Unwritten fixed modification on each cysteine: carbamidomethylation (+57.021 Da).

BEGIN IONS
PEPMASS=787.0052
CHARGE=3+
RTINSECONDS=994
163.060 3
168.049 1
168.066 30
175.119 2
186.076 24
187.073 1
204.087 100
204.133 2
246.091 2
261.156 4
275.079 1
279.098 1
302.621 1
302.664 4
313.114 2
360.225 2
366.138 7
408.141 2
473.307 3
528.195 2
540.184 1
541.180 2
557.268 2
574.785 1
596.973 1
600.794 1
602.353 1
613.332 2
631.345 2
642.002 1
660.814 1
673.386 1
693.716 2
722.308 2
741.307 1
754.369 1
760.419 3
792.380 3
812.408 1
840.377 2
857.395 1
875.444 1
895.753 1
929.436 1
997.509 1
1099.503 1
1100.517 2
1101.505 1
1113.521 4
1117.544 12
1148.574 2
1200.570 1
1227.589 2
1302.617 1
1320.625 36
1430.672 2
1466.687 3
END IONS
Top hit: AGN[Glycan:HexNAc3Hex3Fuc1]DSAELVGGK, probability 90%
Calculated monoisotopic mass: 2357.9956 Da
Mass error: -0.8 ppm
Matched intensity: 80%
Cleavages seen: 8 of 11
Explained peaks: HexNAc oxonium at 204.087 | Y1 at 1320.625 | HexNAc-2H2O oxonium at 168.066 | HexNAc-H2O oxonium at 186.076 | Y0 at 1117.544 | HexHexNAc oxonium at 366.138 | y3 at 261.156 | y5 at 473.307 | Y1+Fuc at 1466.687 | y8 at 760.419 | b9-NH3 at 840.377 | y2 at 204.133 | y4 at 360.225 | Hex2HexNAc oxonium at 528.195 | Y2+Fuc 3+ at 557.268 | b8-NH3 at 741.307 | y6 at 602.353 | b9 at 857.395 | Y1 2+ at 660.814 | y9 at 875.444 | y7 at 673.386

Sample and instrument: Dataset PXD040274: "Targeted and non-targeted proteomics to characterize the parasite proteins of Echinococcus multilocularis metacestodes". The origin of the sample is Echinococcus multilocularis. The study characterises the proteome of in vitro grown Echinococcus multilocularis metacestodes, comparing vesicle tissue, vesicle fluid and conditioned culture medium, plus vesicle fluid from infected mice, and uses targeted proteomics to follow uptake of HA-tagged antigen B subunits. Vesicle tissue lysed in 8 M urea, reduced, alkylated, short SDS-PAGE, lane cut into five slices, in-gel trypsin digestion; nanoLC C18 40-min gradient on Q Exactive, data-dependent top-10 label-free acquisition. Enzymatic digestion was performed using trypsin. Spectra were acquired by HCD fragmentation.